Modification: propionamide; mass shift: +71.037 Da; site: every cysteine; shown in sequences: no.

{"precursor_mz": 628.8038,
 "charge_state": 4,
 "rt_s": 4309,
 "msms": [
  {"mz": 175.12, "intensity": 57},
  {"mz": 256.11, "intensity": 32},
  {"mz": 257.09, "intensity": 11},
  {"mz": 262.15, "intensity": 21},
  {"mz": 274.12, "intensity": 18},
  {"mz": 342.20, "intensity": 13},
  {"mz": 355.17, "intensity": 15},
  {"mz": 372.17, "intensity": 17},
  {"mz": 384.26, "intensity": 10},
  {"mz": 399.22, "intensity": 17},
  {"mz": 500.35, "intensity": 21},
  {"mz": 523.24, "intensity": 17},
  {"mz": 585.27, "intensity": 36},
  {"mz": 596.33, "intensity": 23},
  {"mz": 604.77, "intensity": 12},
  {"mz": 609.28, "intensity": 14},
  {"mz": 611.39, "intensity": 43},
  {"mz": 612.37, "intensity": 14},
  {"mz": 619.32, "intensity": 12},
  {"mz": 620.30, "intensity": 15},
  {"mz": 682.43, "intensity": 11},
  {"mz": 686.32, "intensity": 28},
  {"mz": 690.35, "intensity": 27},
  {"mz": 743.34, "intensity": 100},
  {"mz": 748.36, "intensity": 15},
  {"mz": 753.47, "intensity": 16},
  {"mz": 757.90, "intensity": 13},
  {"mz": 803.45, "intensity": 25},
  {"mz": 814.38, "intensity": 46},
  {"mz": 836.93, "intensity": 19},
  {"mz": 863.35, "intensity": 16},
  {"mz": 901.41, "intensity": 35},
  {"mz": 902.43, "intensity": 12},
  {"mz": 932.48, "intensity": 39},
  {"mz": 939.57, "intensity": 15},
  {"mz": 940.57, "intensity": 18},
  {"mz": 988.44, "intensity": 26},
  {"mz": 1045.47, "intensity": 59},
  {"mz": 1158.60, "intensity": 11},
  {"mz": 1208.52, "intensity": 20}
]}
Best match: WSVPLGHVDAIEYGSSAGTGEHSR
How sure: 99%
PTMs: none; Molecular formula: C109H162N32O37; Calculated mass: 2511.1779 Da; Mass error: +3.3 ppm; Matched intensity: 57%; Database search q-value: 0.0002; Protein match: Rho guanine nucleotide exchange factor 10 (ARHGEF10, O15013); Residues: 698-721; Stretches of unproven order: W1-S2, V3-E12, G20-H22
Matched peaks: 175.12: y1 | 256.11: b2-H2O | 262.15: y2 | 274.12: b2 | 355.17: b3-H2O | 372.17: y7²⁺ | 523.24: y11²⁺ | 585.27: y5 | 604.77: y12²⁺ | 619.32: int(PLGHVD) | 686.32: y6 | 743.34: y7 | 814.38: y8 | 901.41: y9 | 988.44: y10 | 1045.47: y11 | 1208.52: y12

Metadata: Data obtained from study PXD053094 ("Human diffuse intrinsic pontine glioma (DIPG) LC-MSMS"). The sample is from Homo sapiens. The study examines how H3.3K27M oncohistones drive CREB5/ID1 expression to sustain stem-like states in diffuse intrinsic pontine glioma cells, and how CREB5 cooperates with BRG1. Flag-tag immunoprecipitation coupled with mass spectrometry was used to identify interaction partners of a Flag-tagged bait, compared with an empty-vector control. The sample: material: anti-Flag immunoprecipitate from whole-cell lysate; extract: Flag affinity pull-down, SDS-PAGE gel bands. Digestion protease: trypsin. These are HCD spectra acquired on Q Exactive HF.